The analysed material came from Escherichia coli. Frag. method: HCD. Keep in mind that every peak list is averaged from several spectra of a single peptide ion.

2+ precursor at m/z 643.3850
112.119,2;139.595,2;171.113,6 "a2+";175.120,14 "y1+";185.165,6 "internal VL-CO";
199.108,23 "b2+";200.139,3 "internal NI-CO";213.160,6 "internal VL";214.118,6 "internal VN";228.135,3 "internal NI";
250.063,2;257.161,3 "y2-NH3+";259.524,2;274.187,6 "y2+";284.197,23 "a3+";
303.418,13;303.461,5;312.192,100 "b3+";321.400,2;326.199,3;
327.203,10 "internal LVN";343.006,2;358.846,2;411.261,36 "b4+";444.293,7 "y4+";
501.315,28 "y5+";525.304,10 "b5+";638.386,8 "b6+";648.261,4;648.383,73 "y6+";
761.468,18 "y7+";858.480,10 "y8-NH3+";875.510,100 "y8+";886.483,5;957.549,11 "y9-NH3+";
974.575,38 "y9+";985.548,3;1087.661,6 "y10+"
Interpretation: [+27.9949]-AVLVNIFGGIVR
Estimated confidence: confident
Modifications: formylation on the N-terminus
Matched intensity: 92%
Cleavages seen: 9 of 11
Source protein: Succinate--CoA ligase [ADP-forming] subunit beta (sucC, P0A836)
Residues: 313-324